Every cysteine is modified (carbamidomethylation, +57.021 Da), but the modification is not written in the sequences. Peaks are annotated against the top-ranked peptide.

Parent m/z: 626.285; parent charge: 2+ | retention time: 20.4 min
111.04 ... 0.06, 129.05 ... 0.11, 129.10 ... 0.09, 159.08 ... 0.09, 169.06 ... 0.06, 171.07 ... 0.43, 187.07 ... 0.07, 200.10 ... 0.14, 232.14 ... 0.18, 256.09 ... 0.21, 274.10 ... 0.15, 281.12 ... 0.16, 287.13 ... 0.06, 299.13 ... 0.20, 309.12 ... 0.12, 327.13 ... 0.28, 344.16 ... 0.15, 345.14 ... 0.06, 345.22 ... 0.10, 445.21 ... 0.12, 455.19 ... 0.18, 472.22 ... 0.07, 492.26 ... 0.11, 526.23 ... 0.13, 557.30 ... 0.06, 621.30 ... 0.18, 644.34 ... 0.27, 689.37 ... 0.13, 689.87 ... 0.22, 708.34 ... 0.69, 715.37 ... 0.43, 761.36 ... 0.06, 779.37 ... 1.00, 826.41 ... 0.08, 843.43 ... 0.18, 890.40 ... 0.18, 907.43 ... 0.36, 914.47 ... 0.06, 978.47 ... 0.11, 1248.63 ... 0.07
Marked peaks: 232.14 [y2 +GR] | 345.22 [y3 +L] | 492.26 [y4 +M[Oxidation]] | 621.30 [y5 +E] | 708.34 [y6 +S] | 779.37 [y7 +A] | 907.43 [y8 +Q] | 978.47 [y9 +A] | 187.07 [b2 +EG] | 274.10 [b3 +S] | 345.14 [b4 +A] | 557.30 [y5-CH4SO] | 644.34 [y6-CH4SO] | 715.37 [y7-CH4SO] | 761.36 [y7-H2O] | 843.43 [y8-CH4SO] | 890.40 [y8-NH3] | 445.21 [y8-H2O++] | 914.47 [y9-CH4SO] | 169.06 [b2-H2O] | 256.09 [b3-H2O] | 327.13 [b4-H2O] | 455.19 [b5-H2O] | 526.23 [b6-H2O] | 159.08 [a2] | 200.10 [AQ internal] | 287.13 [SAQ internal] | 344.16 [GSAQ internal]
Candidate peptides: {"EGSAQASEM[Oxidation]LGR": "very high, 99%"}
Elemental formula: C48H82N16O21S | Theoretical neutral mass: 1250.5561 Da | Intensity explained: 77% | Bond coverage: 9 of 11 | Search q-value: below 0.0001 | Species: Sulfurospirillum multivorans | Measured neutral mass: 1250.555 Da

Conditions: Organisms in this study: Sulfurospirillum multivorans and Sulfurospirillum cavolei NBRC 109482. Recorded for this sample: material: cells; extract: crude extract, short SDS gel cleanup. The peptides result from digestion with trypsin. Instrument: Orbitrap Fusion; fragmentation: HCD.